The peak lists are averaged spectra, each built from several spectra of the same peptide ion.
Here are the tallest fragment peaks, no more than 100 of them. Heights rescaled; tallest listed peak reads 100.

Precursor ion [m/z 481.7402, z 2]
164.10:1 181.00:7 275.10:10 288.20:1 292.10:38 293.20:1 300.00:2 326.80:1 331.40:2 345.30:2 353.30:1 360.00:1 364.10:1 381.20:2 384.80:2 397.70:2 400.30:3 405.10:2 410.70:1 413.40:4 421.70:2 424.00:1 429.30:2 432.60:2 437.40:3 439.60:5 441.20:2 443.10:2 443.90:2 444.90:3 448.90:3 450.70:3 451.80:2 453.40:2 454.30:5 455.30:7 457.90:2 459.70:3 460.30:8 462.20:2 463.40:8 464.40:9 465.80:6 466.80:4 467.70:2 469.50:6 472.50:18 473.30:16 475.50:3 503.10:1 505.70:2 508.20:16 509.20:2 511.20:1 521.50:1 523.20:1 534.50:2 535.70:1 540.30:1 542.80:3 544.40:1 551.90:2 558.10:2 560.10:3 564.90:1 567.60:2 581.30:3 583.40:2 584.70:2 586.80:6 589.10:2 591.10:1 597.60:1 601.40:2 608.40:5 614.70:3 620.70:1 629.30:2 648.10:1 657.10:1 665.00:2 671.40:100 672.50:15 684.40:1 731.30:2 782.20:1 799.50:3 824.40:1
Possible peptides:
  YQYYLGR (confidence 95%)
Mods: none
Explained intensity: 51%
Cleavages seen: 5 of 6
Protein's organism: Schizosaccharomyces pombe
Fragment annotation: 345.30 y3; 508.20 y4; 671.40 y5; 799.50 y6; 292.10 b2; 455.30 b3; 731.30 b5; 275.10 b2-NH3; 472.50 p-H2O²⁺; 509.20 y4 iso1; 672.50 y5 iso1

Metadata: The sample is from Schizosaccharomyces pombe. Fragmentation method: CID. Fragments were measured at unit resolution, so match them within 0.5 m/z.